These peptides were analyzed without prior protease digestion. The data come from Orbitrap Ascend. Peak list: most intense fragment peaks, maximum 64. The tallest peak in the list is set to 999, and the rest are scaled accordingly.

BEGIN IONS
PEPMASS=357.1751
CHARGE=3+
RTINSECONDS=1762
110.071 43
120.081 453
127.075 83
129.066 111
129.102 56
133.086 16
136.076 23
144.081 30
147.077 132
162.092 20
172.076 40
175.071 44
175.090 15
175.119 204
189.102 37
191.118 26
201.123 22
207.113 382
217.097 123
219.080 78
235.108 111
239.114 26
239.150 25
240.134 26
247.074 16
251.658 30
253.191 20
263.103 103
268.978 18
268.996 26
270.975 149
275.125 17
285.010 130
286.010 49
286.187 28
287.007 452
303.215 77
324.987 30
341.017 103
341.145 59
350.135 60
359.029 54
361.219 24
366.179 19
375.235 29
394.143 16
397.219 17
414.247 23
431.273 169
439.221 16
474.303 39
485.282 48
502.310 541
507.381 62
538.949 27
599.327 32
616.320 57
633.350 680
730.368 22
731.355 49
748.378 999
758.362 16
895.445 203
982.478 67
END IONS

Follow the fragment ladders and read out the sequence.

A neutral mass of 1068.503 Da follows from the precursor at m/z 357.1751 with charge 3+.

Take water plus a proton (19.018) as the start and read the y series from the C-terminus:
y1 175.119: +156.101 = R
y2 303.215: +128.096 = K
y3 431.273: +128.058 = Q
y4 502.310: +71.037 = A
y5 633.350: +131.040 = M
y6 748.378: +115.028 = D
y7 895.445: +147.067 = F
y8 982.478: +87.033 = S
Subtracting the last y ion from MH+: 87.03 = S

So the match is SSFDMAQKR, and its mass works out to 1068.502 Da.

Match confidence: 99%
Marked peaks: y(1) 175.119; y(2) 303.215; y(3) 431.273; y(4) 502.310; y(4)^2 251.658; y(5) 633.350; y(6) 748.378; y(7) 895.445; y(8) 982.478; b(2) 175.071; y(2)-NH3 286.187; y(3)-NH3 414.247; y(4)-NH3 485.282; y(5)-NH3 616.320; y(6)-H2O 730.368; y(6)-NH3 731.355; y(6)-NH3^2 366.179; y(7)-H2O^2 439.221; a(2) 147.077; int SF-CO 207.113; int SF-H2O 217.097; int DM-CO 219.080; int SF 235.108; int DM 247.074; int FD 263.103; int SFD 350.135; int FDM 394.143; immonium F 120.081